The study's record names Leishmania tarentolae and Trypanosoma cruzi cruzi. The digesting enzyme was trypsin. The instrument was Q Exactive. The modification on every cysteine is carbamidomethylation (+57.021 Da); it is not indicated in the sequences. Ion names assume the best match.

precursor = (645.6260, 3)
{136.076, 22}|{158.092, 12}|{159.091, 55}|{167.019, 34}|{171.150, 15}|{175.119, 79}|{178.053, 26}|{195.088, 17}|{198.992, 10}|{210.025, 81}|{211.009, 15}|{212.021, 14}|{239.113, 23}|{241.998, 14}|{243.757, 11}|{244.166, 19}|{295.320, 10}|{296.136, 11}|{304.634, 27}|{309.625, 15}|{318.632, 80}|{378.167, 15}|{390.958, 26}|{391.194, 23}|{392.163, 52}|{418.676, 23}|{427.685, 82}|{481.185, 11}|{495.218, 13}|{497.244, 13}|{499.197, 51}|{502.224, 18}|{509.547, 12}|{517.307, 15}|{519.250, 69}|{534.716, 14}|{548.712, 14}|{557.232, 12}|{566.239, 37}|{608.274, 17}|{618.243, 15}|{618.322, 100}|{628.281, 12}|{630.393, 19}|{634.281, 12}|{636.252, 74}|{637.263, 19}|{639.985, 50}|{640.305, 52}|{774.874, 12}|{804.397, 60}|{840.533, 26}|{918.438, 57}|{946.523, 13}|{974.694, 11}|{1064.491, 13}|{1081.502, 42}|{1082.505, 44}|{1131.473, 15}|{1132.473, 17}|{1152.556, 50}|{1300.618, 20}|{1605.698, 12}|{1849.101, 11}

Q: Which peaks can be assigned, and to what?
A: y1+ +R (175.12); y3+ +TD (391.19); y4+ +Q (519.25); y5+ +V (618.32); y6+ +W (804.40); y7+ +N (918.44); y8+ +Y (1081.50); y9+ +A (1152.56); b2+ +HT (239.11); b4+ +ME (499.20); b5+ +H (636.25); b5++ (318.63); b6++ +F (392.16); b7++ +A (427.69); b9+ +YN (1131.47); b9++ (566.24); y1-NH3+ (158.09); y4-NH3+ (502.22); y8-NH3+ (1064.49); b4-H2O+ (481.19); b5-H2O+ (618.24); b5-H2O++ (309.63); b7-H2O++ (418.68); b9-H2O++ (557.23); immonium Y (136.08); immonium W (159.09); y8+ isotope (1082.51); b9+ isotope (1132.47)

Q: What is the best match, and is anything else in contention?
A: HTMEHFAYNWVQTDR [0.99]

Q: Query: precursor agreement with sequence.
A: Calculated m/z: 645.6249; error: +1.7 ppm.

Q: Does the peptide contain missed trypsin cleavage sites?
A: No missed cleavages.